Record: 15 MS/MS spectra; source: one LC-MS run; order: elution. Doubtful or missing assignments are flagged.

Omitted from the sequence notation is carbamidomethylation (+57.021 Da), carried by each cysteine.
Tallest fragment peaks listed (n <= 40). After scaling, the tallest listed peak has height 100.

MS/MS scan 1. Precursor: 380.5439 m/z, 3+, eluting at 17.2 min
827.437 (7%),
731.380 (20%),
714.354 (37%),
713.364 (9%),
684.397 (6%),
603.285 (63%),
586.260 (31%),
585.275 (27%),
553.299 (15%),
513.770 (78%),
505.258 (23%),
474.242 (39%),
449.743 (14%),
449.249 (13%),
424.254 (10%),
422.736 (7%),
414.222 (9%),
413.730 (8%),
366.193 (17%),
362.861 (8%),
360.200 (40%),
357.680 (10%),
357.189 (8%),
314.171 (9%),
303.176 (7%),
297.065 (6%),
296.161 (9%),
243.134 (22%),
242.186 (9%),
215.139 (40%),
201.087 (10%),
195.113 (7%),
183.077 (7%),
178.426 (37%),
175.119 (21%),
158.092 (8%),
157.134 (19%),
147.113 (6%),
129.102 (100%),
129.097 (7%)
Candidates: unknown

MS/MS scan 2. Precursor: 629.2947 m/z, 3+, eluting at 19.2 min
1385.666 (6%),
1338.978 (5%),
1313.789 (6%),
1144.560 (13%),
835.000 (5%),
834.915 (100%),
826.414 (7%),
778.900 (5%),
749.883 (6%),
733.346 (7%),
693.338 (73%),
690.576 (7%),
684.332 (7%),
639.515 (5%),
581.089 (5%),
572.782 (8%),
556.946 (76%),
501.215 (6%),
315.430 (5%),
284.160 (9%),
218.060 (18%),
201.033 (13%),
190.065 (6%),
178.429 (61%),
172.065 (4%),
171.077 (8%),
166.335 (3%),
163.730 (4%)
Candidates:
  GCP[Oxidation]GLP[Oxidation]GAP[Oxidation]GP[Oxidation]KGEAGTNGK (confidence 0.40)
  another sequence or form (confidence 0.60)
Fragment matches:
1385.666 (6%) (y15),
1338.978 (5%) (n/a),
1313.789 (6%) (n/a),
1144.560 (13%) (y12),
835.000 (5%) (n/a),
834.915 (100%) (y18++),
826.414 (7%) (n/a),
778.900 (5%) (n/a),
749.883 (6%) (y16++),
733.346 (7%) (y8),
693.338 (73%) (y15++),
690.576 (7%) (n/a),
684.332 (7%) (y15-H2O++),
639.515 (5%) (n/a),
581.089 (5%) (n/a),
572.782 (8%) (y12++),
556.946 (76%) (y18+++),
501.215 (6%) (b5),
315.430 (5%) (n/a),
284.160 (9%) (internal P[Oxidation]GL),
218.060 (18%) (b2),
201.033 (13%) (n/a),
190.065 (6%) (a2),
178.429 (61%) (n/a),
172.065 (4%) (n/a),
171.077 (8%) (internal P[Oxidation]G),
166.335 (3%) (n/a),
163.730 (4%) (n/a)

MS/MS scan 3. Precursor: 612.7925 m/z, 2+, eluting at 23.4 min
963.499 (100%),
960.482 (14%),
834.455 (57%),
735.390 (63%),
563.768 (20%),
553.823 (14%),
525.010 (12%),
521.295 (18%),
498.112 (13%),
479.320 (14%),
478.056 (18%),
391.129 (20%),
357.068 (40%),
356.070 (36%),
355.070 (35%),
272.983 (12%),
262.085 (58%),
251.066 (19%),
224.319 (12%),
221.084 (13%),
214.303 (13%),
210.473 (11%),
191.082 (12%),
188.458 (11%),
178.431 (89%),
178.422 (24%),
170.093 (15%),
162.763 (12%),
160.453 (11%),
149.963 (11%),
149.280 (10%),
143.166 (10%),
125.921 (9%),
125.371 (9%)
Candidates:
  NM[Oxidation]EVS[Formyl]VATTTK (confidence 0.35)
  another sequence or form (confidence 0.65)
Fragment matches:
963.499 (100%) (y9),
960.482 (14%) (n/a),
834.455 (57%) (y8),
735.390 (63%) (y7),
563.768 (20%) (n/a),
553.823 (14%) (n/a),
525.010 (12%) (n/a),
521.295 (18%) (y5),
498.112 (13%) (n/a),
479.320 (14%) (n/a),
478.056 (18%) (n/a),
391.129 (20%) (b3),
357.068 (40%) (n/a),
356.070 (36%) (n/a),
355.070 (35%) (n/a),
272.983 (12%) (n/a),
262.085 (58%) (b2),
251.066 (19%) (n/a),
224.319 (12%) (n/a),
221.084 (13%) (n/a),
214.303 (13%) (n/a),
210.473 (11%) (n/a),
191.082 (12%) (n/a),
188.458 (11%) (n/a),
178.431 (89%) (n/a),
178.422 (24%) (n/a),
170.093 (15%) (n/a),
162.763 (12%) (n/a),
160.453 (11%) (n/a),
149.963 (11%) (n/a),
149.280 (10%) (n/a),
143.166 (10%) (n/a),
125.921 (9%) (n/a),
125.371 (9%) (n/a)

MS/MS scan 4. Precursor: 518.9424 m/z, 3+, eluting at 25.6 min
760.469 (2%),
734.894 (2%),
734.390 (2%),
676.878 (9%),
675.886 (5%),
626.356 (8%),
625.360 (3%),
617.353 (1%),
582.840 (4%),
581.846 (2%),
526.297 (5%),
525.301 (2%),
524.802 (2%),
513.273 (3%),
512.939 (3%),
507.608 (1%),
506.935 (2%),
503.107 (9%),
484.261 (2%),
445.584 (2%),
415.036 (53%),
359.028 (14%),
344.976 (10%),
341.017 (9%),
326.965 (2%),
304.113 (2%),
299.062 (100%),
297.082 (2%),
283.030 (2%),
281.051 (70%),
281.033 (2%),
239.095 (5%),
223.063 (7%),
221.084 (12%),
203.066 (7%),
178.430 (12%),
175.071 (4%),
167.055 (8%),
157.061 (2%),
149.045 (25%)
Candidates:
  SDTSLTW[Trp->Kynurenin]NSVKGKK (confidence 0.35)
  another sequence or form (confidence 0.65)
Fragment matches:
760.469 (2%) (y7),
734.894 (2%) (y13++ M+1),
734.390 (2%) (y13++),
676.878 (9%) (y12++),
675.886 (5%) (n/a),
626.356 (8%) (y11++),
625.360 (3%) (n/a),
617.353 (1%) (y11-H2O++),
582.840 (4%) (y10++),
581.846 (2%) (n/a),
526.297 (5%) (y9++),
525.301 (2%) (n/a),
524.802 (2%) (n/a),
513.273 (3%) (precursor-H2O+++ M+1),
512.939 (3%) (precursor-H2O+++),
507.608 (1%) (n/a),
506.935 (2%) (n/a),
503.107 (9%) (n/a),
484.261 (2%) (n/a),
445.584 (2%) (n/a),
415.036 (53%) (n/a),
359.028 (14%) (n/a),
344.976 (10%) (n/a),
341.017 (9%) (n/a),
326.965 (2%) (n/a),
304.113 (2%) (b3),
299.062 (100%) (n/a),
297.082 (2%) (n/a),
283.030 (2%) (n/a),
281.051 (70%) (n/a),
281.033 (2%) (n/a),
239.095 (5%) (n/a),
223.063 (7%) (n/a),
221.084 (12%) (n/a),
203.066 (7%) (b2),
178.430 (12%) (n/a),
175.071 (4%) (a2),
167.055 (8%) (n/a),
157.061 (2%) (n/a),
149.045 (25%) (n/a)

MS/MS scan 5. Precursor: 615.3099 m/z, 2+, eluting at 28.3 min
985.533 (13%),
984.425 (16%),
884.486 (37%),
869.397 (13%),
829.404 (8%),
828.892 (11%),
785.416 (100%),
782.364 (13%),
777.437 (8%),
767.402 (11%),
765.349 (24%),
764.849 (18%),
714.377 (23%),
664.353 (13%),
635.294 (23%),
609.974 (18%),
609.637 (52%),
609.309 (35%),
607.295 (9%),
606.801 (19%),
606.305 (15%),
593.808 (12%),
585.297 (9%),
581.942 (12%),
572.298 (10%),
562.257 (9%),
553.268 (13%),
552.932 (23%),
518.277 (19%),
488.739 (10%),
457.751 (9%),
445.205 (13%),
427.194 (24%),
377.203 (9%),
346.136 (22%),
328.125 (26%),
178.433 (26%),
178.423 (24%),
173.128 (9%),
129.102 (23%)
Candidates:
  [Carbamyl]-SNTVASLHTEK (confidence 0.90)
Fragment matches:
985.533 (13%) (y9),
984.425 (16%) (n/a),
884.486 (37%) (y8),
869.397 (13%) (n/a),
829.404 (8%) (n/a),
828.892 (11%) (n/a),
785.416 (100%) (y7),
782.364 (13%) (n/a),
777.437 (8%) (n/a),
767.402 (11%) (y7-H2O),
765.349 (24%) (n/a),
764.849 (18%) (n/a),
714.377 (23%) (y6),
664.353 (13%) (n/a),
635.294 (23%) (n/a),
609.974 (18%) (n/a),
609.637 (52%) (n/a),
609.309 (35%) (n/a),
607.295 (9%) (n/a),
606.801 (19%) (precursor-NH3++),
606.305 (15%) (precursor-H2O++),
593.808 (12%) (n/a),
585.297 (9%) (n/a),
581.942 (12%) (n/a),
572.298 (10%) (n/a),
562.257 (9%) (n/a),
553.268 (13%) (n/a),
552.932 (23%) (n/a),
518.277 (19%) (n/a),
488.739 (10%) (n/a),
457.751 (9%) (n/a),
445.205 (13%) (b4),
427.194 (24%) (b4-H2O),
377.203 (9%) (y3),
346.136 (22%) (b3),
328.125 (26%) (b3-H2O),
178.433 (26%) (n/a),
178.423 (24%) (n/a),
173.128 (9%) (n/a),
129.102 (23%) (y1-H2O)

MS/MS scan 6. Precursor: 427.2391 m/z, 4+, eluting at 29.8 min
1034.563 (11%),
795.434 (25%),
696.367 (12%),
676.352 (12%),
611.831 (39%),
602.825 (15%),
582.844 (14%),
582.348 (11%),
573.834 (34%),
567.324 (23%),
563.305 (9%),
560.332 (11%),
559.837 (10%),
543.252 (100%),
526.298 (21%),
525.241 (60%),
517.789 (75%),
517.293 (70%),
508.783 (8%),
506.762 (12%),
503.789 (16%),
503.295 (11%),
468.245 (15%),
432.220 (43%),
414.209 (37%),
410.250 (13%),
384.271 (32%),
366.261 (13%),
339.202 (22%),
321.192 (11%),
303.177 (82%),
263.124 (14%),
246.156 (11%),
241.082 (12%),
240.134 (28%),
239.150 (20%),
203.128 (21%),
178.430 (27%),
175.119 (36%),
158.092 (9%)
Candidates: unidentified

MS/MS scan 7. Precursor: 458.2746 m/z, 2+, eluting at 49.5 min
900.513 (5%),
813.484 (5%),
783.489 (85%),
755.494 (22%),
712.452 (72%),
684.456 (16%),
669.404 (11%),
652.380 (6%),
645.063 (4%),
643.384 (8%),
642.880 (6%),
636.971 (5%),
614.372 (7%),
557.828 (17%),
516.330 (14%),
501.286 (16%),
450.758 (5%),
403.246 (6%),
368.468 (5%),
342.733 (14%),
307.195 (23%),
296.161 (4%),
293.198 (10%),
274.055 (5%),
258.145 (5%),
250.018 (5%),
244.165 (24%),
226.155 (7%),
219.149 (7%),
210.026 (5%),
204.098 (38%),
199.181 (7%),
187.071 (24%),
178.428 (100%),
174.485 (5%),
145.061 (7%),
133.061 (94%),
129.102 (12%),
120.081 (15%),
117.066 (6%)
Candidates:
  FVRLPVAN (confidence 0.99)
Fragment matches:
900.513 (5%) (n/a),
813.484 (5%) (n/a),
783.489 (85%) (b7),
755.494 (22%) (a7),
712.452 (72%) (b6),
684.456 (16%) (a6),
669.404 (11%) (y6),
652.380 (6%) (y6-NH3),
645.063 (4%) (n/a),
643.384 (8%) (n/a),
642.880 (6%) (n/a),
636.971 (5%) (n/a),
614.372 (7%) (n/a),
557.828 (17%) (n/a),
516.330 (14%) (b4),
501.286 (16%) (n/a),
450.758 (5%) (n/a),
403.246 (6%) (b3),
368.468 (5%) (n/a),
342.733 (14%) (n/a),
307.195 (23%) (b5++),
296.161 (4%) (n/a),
293.198 (10%) (n/a),
274.055 (5%) (n/a),
258.145 (5%) (n/a),
250.018 (5%) (n/a),
244.165 (24%) (n/a),
226.155 (7%) (n/a),
219.149 (7%) (a2),
210.026 (5%) (n/a),
204.098 (38%) (y2),
199.181 (7%) (n/a),
187.071 (24%) (y2-NH3),
178.428 (100%) (n/a),
174.485 (5%) (n/a),
145.061 (7%) (n/a),
133.061 (94%) (y1),
129.102 (12%) (n/a),
120.081 (15%) (immonium F),
117.066 (6%) (n/a)

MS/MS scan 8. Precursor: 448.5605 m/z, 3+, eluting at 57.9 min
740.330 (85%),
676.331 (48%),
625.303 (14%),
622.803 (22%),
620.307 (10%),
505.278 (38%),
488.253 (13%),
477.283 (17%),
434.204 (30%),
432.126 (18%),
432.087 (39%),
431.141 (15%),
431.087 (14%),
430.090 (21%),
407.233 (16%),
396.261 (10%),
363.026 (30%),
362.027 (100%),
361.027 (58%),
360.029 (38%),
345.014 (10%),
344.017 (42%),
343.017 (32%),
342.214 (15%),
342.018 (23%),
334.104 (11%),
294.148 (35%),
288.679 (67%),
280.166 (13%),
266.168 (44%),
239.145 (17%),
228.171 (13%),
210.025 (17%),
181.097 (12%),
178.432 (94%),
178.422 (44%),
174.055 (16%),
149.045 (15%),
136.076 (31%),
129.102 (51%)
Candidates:
  VKNYVDW[Dioxidation]IM[Oxidation]K (confidence 0.90)
Fragment matches:
740.330 (85%) (y5),
676.331 (48%) (y5-CH4SO),
625.303 (14%) (y4),
622.803 (22%) (y9++),
620.307 (10%) (n/a),
505.278 (38%) (b4),
488.253 (13%) (b4-NH3),
477.283 (17%) (a4),
434.204 (30%) (n/a),
432.126 (18%) (n/a),
432.087 (39%) (n/a),
431.141 (15%) (n/a),
431.087 (14%) (n/a),
430.090 (21%) (n/a),
407.233 (16%) (y3),
396.261 (10%) (n/a),
363.026 (30%) (n/a),
362.027 (100%) (n/a),
361.027 (58%) (n/a),
360.029 (38%) (n/a),
345.014 (10%) (n/a),
344.017 (42%) (n/a),
343.017 (32%) (n/a),
342.214 (15%) (b3),
342.018 (23%) (n/a),
334.104 (11%) (n/a),
294.148 (35%) (y2),
288.679 (67%) (n/a),
280.166 (13%) (n/a),
266.168 (44%) (n/a),
239.145 (17%) (n/a),
228.171 (13%) (b2),
210.025 (17%) (n/a),
181.097 (12%) (n/a),
178.432 (94%) (n/a),
178.422 (44%) (n/a),
174.055 (16%) (n/a),
149.045 (15%) (n/a),
136.076 (31%) (immonium Y),
129.102 (51%) (y1-H2O)

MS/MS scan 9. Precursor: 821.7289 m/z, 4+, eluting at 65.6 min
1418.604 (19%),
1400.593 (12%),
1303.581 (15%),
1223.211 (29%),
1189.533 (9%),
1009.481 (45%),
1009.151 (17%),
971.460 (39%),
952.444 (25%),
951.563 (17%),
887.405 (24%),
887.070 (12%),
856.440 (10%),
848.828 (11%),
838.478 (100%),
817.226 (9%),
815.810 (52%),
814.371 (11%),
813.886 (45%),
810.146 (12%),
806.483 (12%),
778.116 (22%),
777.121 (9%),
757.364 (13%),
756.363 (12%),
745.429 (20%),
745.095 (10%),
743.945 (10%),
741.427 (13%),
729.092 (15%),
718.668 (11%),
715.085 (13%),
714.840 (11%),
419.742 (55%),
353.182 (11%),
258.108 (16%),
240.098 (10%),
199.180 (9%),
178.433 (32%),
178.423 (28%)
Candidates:
  RPVKLLSGGNTLHLVSTTKTEVIPPLIENR isolated at M+1 (confidence 0.60)
  another sequence or form (confidence 0.40)
Fragment matches:
1418.604 (19%) (n/a),
1400.593 (12%) (n/a),
1303.581 (15%) (n/a),
1223.211 (29%) (b23++),
1189.533 (9%) (n/a),
1009.481 (45%) (n/a),
1009.151 (17%) (n/a),
971.460 (39%) (n/a),
952.444 (25%) (n/a),
951.563 (17%) (y8),
887.405 (24%) (n/a),
887.070 (12%) (n/a),
856.440 (10%) (n/a),
848.828 (11%) (n/a),
838.478 (100%) (y7),
817.226 (9%) (precursor-NH3++++),
815.810 (52%) (b23+++),
814.371 (11%) (n/a),
813.886 (45%) (n/a),
810.146 (12%) (n/a),
806.483 (12%) (n/a),
778.116 (22%) (b22+++),
777.121 (9%) (n/a),
757.364 (13%) (n/a),
756.363 (12%) (n/a),
745.429 (20%) (b21+++ M+1),
745.095 (10%) (b21+++),
743.945 (10%) (b14++),
741.427 (13%) (y6),
729.092 (15%) (n/a),
718.668 (11%) (n/a),
715.085 (13%) (n/a),
714.840 (11%) (n/a),
419.742 (55%) (y7++),
353.182 (11%) (n/a),
258.108 (16%) (n/a),
240.098 (10%) (n/a),
199.180 (9%) (n/a),
178.433 (32%) (n/a),
178.423 (28%) (n/a)

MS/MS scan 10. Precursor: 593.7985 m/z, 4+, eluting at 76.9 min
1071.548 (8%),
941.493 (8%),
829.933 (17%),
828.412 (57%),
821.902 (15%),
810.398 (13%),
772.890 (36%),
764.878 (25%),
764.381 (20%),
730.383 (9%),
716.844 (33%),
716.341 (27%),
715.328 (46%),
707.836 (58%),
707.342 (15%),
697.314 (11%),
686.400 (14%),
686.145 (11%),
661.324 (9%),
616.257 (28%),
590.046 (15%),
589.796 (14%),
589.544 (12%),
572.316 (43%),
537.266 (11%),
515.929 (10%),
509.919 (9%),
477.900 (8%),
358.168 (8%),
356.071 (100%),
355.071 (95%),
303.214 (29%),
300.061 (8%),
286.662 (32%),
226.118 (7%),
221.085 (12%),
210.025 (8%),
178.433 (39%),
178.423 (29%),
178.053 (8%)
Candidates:
  DKDQEVLLQT[Dehydrated]FLDDASPGDKR (confidence 0.25)
  another sequence or form (confidence 0.75)
Fragment matches:
1071.548 (8%) (n/a),
941.493 (8%) (b8),
829.933 (17%) (n/a),
828.412 (57%) (b7),
821.902 (15%) (b14++),
810.398 (13%) (b7-H2O),
772.890 (36%) (y14++),
764.878 (25%) (b13++ M+1),
764.381 (20%) (b13++),
730.383 (9%) (y7),
716.844 (33%) (y13++ M+1),
716.341 (27%) (y13++),
715.328 (46%) (b6),
707.836 (58%) (y13-NH3++),
707.342 (15%) (y13-H2O++),
697.314 (11%) (b6-H2O),
686.400 (14%) (n/a),
686.145 (11%) (n/a),
661.324 (9%) (n/a),
616.257 (28%) (b5),
590.046 (15%) (precursor-NH3++++ M+2),
589.796 (14%) (precursor-NH3++++ M+1),
589.544 (12%) (precursor-NH3++++),
572.316 (43%) (y5),
537.266 (11%) (y10++),
515.929 (10%) (n/a),
509.919 (9%) (n/a),
477.900 (8%) (y13+++),
358.168 (8%) (b6++),
356.071 (100%) (n/a),
355.071 (95%) (n/a),
303.214 (29%) (y2),
300.061 (8%) (n/a),
286.662 (32%) (y5++),
226.118 (7%) (b2-H2O),
221.085 (12%) (n/a),
210.025 (8%) (n/a),
178.433 (39%) (n/a),
178.423 (29%) (n/a),
178.053 (8%) (n/a)

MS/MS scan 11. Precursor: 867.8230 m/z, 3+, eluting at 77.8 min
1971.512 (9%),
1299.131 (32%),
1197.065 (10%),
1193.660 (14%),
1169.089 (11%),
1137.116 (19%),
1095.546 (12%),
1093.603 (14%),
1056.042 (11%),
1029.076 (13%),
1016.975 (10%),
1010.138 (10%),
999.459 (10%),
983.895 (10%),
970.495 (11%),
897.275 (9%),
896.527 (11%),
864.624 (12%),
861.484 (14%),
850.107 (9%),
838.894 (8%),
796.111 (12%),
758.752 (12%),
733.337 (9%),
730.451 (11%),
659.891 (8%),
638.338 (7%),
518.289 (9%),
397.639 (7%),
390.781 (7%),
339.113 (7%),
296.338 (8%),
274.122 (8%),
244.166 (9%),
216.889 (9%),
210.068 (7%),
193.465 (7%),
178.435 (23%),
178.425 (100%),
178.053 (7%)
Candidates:
  LTISEQNIQRANLFNKLVTELR isolated at M+1 (confidence 0.90)
Fragment matches:
1971.512 (9%) (n/a),
1299.131 (32%) (n/a),
1197.065 (10%) (n/a),
1193.660 (14%) (y20++),
1169.089 (11%) (n/a),
1137.116 (19%) (y19++),
1095.546 (12%) (n/a),
1093.603 (14%) (y18++),
1056.042 (11%) (n/a),
1029.076 (13%) (y17++),
1016.975 (10%) (n/a),
1010.138 (10%) (n/a),
999.459 (10%) (n/a),
983.895 (10%) (n/a),
970.495 (11%) (n/a),
897.275 (9%) (n/a),
896.527 (11%) (n/a),
864.624 (12%) (n/a),
861.484 (14%) (precursor-H2O+++),
850.107 (9%) (n/a),
838.894 (8%) (n/a),
796.111 (12%) (y20+++),
758.752 (12%) (n/a),
733.337 (9%) (n/a),
730.451 (11%) (y6),
659.891 (8%) (n/a),
638.338 (7%) (n/a),
518.289 (9%) (y4),
397.639 (7%) (n/a),
390.781 (7%) (n/a),
339.113 (7%) (n/a),
296.338 (8%) (n/a),
274.122 (8%) (n/a),
244.166 (9%) (n/a),
216.889 (9%) (n/a),
210.068 (7%) (n/a),
193.465 (7%) (n/a),
178.435 (23%) (n/a),
178.425 (100%) (n/a),
178.053 (7%) (n/a)

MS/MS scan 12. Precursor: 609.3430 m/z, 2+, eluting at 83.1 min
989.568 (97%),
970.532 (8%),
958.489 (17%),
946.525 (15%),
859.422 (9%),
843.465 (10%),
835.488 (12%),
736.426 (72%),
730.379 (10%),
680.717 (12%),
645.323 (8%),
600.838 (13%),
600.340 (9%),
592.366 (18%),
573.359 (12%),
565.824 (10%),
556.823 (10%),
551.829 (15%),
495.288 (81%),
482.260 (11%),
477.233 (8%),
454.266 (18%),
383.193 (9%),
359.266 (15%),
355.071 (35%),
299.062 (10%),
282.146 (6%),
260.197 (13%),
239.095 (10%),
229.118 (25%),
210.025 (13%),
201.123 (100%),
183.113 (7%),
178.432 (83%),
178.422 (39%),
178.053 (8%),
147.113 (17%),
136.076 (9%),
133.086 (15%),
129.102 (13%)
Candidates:
  DLAT[Dehydrated]VYVDVLK (confidence 0.80)
  another sequence or form (confidence 0.20)
Fragment matches:
989.568 (97%) (y9),
970.532 (8%) (n/a),
958.489 (17%) (b9),
946.525 (15%) (n/a),
859.422 (9%) (b8),
843.465 (10%) (n/a),
835.488 (12%) (y7),
736.426 (72%) (y6),
730.379 (10%) (n/a),
680.717 (12%) (n/a),
645.323 (8%) (b6),
600.838 (13%) (precursor-H2O++ M+1),
600.340 (9%) (precursor-H2O++),
592.366 (18%) (n/a),
573.359 (12%) (y5),
565.824 (10%) (n/a),
556.823 (10%) (n/a),
551.829 (15%) (y10++),
495.288 (81%) (y9++),
482.260 (11%) (b5),
477.233 (8%) (internal VYVD),
454.266 (18%) (a5),
383.193 (9%) (b4),
359.266 (15%) (y3),
355.071 (35%) (n/a),
299.062 (10%) (n/a),
282.146 (6%) (b3-H2O),
260.197 (13%) (y2),
239.095 (10%) (n/a),
229.118 (25%) (b2),
210.025 (13%) (n/a),
201.123 (100%) (a2),
183.113 (7%) (internal T[Dehydrated]V),
178.432 (83%) (n/a),
178.422 (39%) (n/a),
178.053 (8%) (n/a),
147.113 (17%) (y1),
136.076 (9%) (immonium Y),
133.086 (15%) (n/a),
129.102 (13%) (y1-H2O)

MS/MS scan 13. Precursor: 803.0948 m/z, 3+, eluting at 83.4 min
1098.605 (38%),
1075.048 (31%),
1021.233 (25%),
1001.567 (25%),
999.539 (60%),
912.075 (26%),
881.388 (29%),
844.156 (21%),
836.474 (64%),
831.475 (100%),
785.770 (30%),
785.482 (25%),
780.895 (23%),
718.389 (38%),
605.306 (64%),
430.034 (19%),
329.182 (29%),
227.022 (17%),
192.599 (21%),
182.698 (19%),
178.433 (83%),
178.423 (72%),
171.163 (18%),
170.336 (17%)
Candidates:
  ISQLYKQASGTMVYGLFMLQK isolated at M+1 (confidence 0.60)
  another sequence or form (confidence 0.40)
Fragment matches:
1098.605 (38%) (y9),
1075.048 (31%) (n/a),
1021.233 (25%) (n/a),
1001.567 (25%) (n/a),
999.539 (60%) (y8),
912.075 (26%) (n/a),
881.388 (29%) (n/a),
844.156 (21%) (n/a),
836.474 (64%) (y7),
831.475 (100%) (n/a),
785.770 (30%) (n/a),
785.482 (25%) (n/a),
780.895 (23%) (n/a),
718.389 (38%) (n/a),
605.306 (64%) (n/a),
430.034 (19%) (n/a),
329.182 (29%) (b3),
227.022 (17%) (n/a),
192.599 (21%) (n/a),
182.698 (19%) (n/a),
178.433 (83%) (n/a),
178.423 (72%) (n/a),
171.163 (18%) (n/a),
170.336 (17%) (n/a)

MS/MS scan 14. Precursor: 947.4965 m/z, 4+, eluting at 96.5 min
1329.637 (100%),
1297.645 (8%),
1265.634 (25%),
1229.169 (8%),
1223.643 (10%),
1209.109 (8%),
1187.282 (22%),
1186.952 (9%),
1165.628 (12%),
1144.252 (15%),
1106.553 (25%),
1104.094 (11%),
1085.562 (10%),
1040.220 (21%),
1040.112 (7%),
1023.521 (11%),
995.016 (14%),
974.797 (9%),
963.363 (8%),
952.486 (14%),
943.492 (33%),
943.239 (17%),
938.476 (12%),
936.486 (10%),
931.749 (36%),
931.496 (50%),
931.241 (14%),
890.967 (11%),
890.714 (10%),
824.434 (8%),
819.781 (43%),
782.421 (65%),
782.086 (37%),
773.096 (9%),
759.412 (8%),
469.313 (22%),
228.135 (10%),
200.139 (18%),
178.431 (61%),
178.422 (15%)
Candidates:
  NIKIPSRFSTPEFTILNTFHIPSFTIDFVEM[Oxidation]K isolated at M+1 (confidence 0.60)
  another sequence or form (confidence 0.40)
Fragment matches:
1329.637 (100%) (y11),
1297.645 (8%) (n/a),
1265.634 (25%) (y11-CH4SO),
1229.169 (8%) (b21++),
1223.643 (10%) (n/a),
1209.109 (8%) (n/a),
1187.282 (22%) (y30+++ M+1),
1186.952 (9%) (y30+++),
1165.628 (12%) (n/a),
1144.252 (15%) (y29+++),
1106.553 (25%) (y28+++),
1104.094 (11%) (b19++),
1085.562 (10%) (n/a),
1040.220 (21%) (n/a),
1040.112 (7%) (n/a),
1023.521 (11%) (n/a),
995.016 (14%) (n/a),
974.797 (9%) (n/a),
963.363 (8%) (n/a),
952.486 (14%) (n/a),
943.492 (33%) (n/a),
943.239 (17%) (n/a),
938.476 (12%) (n/a),
936.486 (10%) (n/a),
931.749 (36%) (precursor-CH4SO++++ M+2),
931.496 (50%) (precursor-CH4SO++++ M+1),
931.241 (14%) (precursor-CH4SO++++),
890.967 (11%) (n/a),
890.714 (10%) (n/a),
824.434 (8%) (n/a),
819.781 (43%) (b21+++),
782.421 (65%) (b20+++ M+1),
782.086 (37%) (b20+++),
773.096 (9%) (n/a),
759.412 (8%) (b13++),
469.313 (22%) (b4),
228.135 (10%) (b2),
200.139 (18%) (a2),
178.431 (61%) (n/a),
178.422 (15%) (n/a)

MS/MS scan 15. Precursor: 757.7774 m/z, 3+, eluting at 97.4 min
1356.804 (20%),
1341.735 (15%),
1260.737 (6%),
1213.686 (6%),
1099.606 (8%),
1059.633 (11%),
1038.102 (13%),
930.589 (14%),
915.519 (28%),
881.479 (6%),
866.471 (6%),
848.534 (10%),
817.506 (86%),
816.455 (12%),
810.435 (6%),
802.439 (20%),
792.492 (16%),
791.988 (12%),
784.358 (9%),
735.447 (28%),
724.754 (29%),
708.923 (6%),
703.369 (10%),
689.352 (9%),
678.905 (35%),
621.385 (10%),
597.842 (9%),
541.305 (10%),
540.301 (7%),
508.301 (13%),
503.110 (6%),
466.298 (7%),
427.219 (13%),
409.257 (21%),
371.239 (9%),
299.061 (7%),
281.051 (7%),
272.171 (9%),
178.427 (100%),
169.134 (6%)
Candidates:
  VPS[Formyl]YTLILPSLELPVLHVPR (confidence 0.60)
  VPSYT[Formyl]LILPSLELPVLHVPR (confidence 0.25)
  another sequence or form (confidence 0.15)
Too few site-determining ions to place the modification firmly.
Fragment matches, taking the likeliest candidate:
1356.804 (20%) (y12),
1341.735 (15%) (b12),
1260.737 (6%) (n/a),
1213.686 (6%) (n/a),
1099.606 (8%) (b10),
1059.633 (11%) (y9),
1038.102 (13%) (y18++),
930.589 (14%) (y8),
915.519 (28%) (b8),
881.479 (6%) (n/a),
866.471 (6%) (n/a),
848.534 (10%) (y15++),
817.506 (86%) (y7),
816.455 (12%) (n/a),
810.435 (6%) (n/a),
802.439 (20%) (b7),
792.492 (16%) (y14++ M+1),
791.988 (12%) (y14++),
784.358 (9%) (n/a),
735.447 (28%) (y13++),
724.754 (29%) (y19+++),
708.923 (6%) (n/a),
703.369 (10%) (internal PS[Formyl]YTLI),
689.352 (9%) (b6),
678.905 (35%) (y12++),
621.385 (10%) (y5),
597.842 (9%) (n/a),
541.305 (10%) (n/a),
540.301 (7%) (internal PSLEL),
508.301 (13%) (y4),
503.110 (6%) (n/a),
466.298 (7%) (n/a),
427.219 (13%) (internal PSLE),
409.257 (21%) (y7++),
371.239 (9%) (y3),
299.061 (7%) (n/a),
281.051 (7%) (n/a),
272.171 (9%) (y2),
178.427 (100%) (n/a),
169.134 (6%) (a2)

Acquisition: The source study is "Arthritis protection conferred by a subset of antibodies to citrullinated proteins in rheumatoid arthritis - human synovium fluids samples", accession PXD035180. Source organism: Homo sapiens. The sample: material: synovial fluid, immunoprecipitated; clinical group: rheumatoid arthritis. Digestion of the proteins employed trypsin. Setup: Orbitrap Fusion Lumos, HCD.